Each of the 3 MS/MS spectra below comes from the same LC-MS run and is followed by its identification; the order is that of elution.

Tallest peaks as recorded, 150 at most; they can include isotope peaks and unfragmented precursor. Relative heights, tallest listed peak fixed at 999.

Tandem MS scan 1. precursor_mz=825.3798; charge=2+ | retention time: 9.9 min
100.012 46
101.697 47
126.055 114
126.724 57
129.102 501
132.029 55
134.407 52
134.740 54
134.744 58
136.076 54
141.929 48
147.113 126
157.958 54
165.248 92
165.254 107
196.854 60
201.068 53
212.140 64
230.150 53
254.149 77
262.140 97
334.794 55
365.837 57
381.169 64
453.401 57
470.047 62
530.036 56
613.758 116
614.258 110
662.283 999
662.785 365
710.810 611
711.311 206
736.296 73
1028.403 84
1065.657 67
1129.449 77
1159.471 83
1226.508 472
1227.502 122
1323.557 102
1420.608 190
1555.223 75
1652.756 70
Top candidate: TKPPPTYESEEEDK
Probability correct: 99%
Cleavages seen: 8 of 13
Precursor neutral mass: 1648.745 Da
Order not fixed by the main ion series: T1-K2, Y7-E8, S9-E12
Peak annotations:
129.102 → y(1)-H2O
136.076 → imm Y
147.113 → y(1)
212.140 → b(2)-H2O
230.150 → b(2)
262.140 → y(2)
613.758 → y(10) 2+
614.258 → y(10) 2+ M+1
662.283 → y(11) 2+
662.785 → y(11) 2+ M+1
710.810 → y(12) 2+
711.311 → y(12) 2+ M+1
736.296 → y(6)
1028.403 → y(8)
1129.449 → y(9)
1226.508 → y(10)
1227.502 → y(10) M+1
1323.557 → y(11)
1420.608 → y(12)

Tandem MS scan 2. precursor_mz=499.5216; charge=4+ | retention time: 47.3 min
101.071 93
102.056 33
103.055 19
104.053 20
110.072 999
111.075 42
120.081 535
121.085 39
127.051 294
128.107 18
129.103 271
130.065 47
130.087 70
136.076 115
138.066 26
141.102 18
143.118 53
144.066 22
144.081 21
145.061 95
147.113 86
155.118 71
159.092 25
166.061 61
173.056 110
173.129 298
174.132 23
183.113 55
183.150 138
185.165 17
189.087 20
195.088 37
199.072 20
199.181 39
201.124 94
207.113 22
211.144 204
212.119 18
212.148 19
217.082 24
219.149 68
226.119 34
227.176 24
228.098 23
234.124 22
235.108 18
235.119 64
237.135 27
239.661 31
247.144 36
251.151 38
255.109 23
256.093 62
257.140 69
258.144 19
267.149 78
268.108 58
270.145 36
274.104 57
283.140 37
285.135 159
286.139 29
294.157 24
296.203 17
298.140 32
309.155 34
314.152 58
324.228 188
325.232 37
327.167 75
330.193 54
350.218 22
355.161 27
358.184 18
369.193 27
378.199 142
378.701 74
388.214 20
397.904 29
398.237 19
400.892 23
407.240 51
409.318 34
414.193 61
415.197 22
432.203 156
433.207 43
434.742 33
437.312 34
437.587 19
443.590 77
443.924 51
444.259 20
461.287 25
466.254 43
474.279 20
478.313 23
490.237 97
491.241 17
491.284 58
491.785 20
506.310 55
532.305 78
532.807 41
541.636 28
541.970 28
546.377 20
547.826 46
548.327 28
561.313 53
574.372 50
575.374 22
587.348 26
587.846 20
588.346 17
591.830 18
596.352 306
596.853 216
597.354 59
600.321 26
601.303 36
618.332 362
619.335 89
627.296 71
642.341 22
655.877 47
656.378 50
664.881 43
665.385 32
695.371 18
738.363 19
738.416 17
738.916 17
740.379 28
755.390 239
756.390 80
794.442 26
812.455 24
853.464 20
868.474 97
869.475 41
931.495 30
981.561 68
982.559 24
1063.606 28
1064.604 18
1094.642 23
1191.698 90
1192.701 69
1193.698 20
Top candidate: GDTVFFHPLLIHGSGRNK
Probability correct: 99%
Cleavages seen: 14 of 17
Precursor neutral mass: 1994.057 Da
Order not fixed by the main ion series: G1-D2, G15-N17
Peak annotations:
110.072 → imm H
111.075 → imm H M+1
120.081 → imm F
121.085 → imm F M+1
129.103 → y(1)-H2O
130.087 → y(1)-NH3
145.061 → a(2)
147.113 → y(1)
173.056 → b(2)
173.129 → int TV-CO
174.132 → int TV-CO M+1
183.113 → int TV-H2O
183.150 → int PL-CO
189.087 → int DT-CO
195.088 → int HG
199.072 → int DT-H2O
199.181 → int LL-CO
201.124 → int TV
211.144 → int PL
212.148 → int PL M+1
217.082 → int DT
219.149 → int VF-CO
227.176 → int LL
235.119 → int HP
247.144 → int VF
251.151 → int IH
256.093 → b(3)-H2O
257.140 → int FH-CO
258.144 → int FH-CO M+1
274.104 → b(3)
285.135 → int FH
286.139 → int FH M+1
324.228 → int PLL
325.232 → int PLL M+1
355.161 → b(4)-H2O
358.184 → int GSGR
369.193 → y(7)-H2O 2+
378.199 → y(7) 2+
378.701 → y(7) 2+ M+1
397.904 → y(11) 3+
398.237 → y(11) 3+ M+1
432.203 → int FFH
433.207 → int FFH M+1
434.742 → y(8) 2+
437.312 → int PLLI
443.590 → y(12) 3+
443.924 → y(12) 3+ M+1
444.259 → y(12) 3+ M+2
461.287 → int HPLL
474.279 → y(4)
491.284 → y(9) 2+
491.785 → y(9) 2+ M+1
541.636 → y(14) 3+
541.970 → y(14) 3+ M+1
547.826 → y(10) 2+
548.327 → y(10) 2+ M+1
561.313 → y(5)
574.372 → int PLLIH
575.374 → int PLLIH M+1
587.348 → y(11)-H2O 2+
587.846 → y(11)-H2O 2+ M+1
588.346 → y(11)-H2O 2+ M+2
596.352 → y(11) 2+
596.853 → y(11) 2+ M+1
597.354 → y(11) 2+ M+2
600.321 → y(6)-H2O
601.303 → y(6)-NH3
618.332 → y(6)
619.335 → y(6) M+1
655.877 → y(12)-H2O 2+
656.378 → y(12)-H2O 2+ M+1
664.881 → y(12) 2+
665.385 → y(12) 2+ M+1
738.363 → y(7)-NH3
738.416 → y(13) 2+
738.916 → y(13) 2+ M+1
755.390 → y(7)
756.390 → y(7) M+1
868.474 → y(8)
869.475 → y(8) M+1
981.561 → y(9)
982.559 → y(9) M+1
1094.642 → y(10)
1191.698 → y(11)
1192.701 → y(11) M+1
1193.698 → y(11) M+2

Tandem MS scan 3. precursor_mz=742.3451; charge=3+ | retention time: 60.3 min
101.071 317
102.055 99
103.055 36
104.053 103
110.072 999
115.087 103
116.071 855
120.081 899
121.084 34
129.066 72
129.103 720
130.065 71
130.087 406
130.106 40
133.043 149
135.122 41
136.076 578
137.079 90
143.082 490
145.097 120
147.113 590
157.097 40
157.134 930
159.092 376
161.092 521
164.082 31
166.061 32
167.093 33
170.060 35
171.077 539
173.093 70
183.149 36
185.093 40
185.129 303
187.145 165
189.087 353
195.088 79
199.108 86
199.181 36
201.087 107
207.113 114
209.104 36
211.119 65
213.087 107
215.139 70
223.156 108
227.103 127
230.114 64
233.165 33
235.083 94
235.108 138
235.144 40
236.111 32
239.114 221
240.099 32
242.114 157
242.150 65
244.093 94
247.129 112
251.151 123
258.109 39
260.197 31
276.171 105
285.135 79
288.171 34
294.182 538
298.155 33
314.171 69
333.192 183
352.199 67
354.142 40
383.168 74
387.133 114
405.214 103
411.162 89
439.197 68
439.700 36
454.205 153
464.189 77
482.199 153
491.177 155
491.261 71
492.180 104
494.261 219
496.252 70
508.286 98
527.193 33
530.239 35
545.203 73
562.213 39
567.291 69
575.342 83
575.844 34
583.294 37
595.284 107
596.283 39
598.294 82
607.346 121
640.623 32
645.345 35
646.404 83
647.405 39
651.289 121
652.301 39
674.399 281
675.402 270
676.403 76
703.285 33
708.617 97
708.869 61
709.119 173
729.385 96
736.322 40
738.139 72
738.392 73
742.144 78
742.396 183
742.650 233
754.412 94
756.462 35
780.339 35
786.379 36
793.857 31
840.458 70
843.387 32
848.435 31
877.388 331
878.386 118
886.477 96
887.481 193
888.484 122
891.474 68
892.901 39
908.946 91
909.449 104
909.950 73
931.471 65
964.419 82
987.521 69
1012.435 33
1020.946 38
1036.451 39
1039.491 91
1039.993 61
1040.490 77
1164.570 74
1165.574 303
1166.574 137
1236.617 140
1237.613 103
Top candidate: ALQELREFC[+57.0215]NSPEC[+57.0215]SAWK
Probability correct: 98%
Cleavages seen: 10 of 17
Precursor neutral mass: 2224.013 Da
Order not fixed by the main ion series: A1-L2, Q3-E7, C9-N10, S15-A16
Peak annotations:
101.071 → imm Q
102.055 → imm E
120.081 → imm F
121.084 → imm F M+1
129.103 → y(1)-H2O
130.087 → y(1)-NH3
130.106 → y(1)-H2O M+1
133.043 → imm C(cam)
147.113 → y(1)
157.134 → a(2)
159.092 → imm W
185.129 → b(2)
333.192 → y(2)
387.133 → int PEC[+57.0215]
439.197 → y(7) 2+
439.700 → y(7) 2+ M+1
491.261 → y(4)
545.203 → int PEC[+57.0215]SA
651.289 → y(5)
780.339 → y(6)
840.458 → b(7)
877.388 → y(7)
878.386 → y(7) M+1
964.419 → y(8)
987.521 → b(8)
1012.435 → y(16)-NH3 2+
1020.946 → y(16) 2+

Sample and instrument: The sample analysed here came from Mus musculus. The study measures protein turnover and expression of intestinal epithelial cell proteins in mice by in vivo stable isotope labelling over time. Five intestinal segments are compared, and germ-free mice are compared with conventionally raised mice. Sample conditions: fraction: SAX fraction pH 3. Cleavage enzyme: trypsin. The technique used to fragment the peptides was HCD.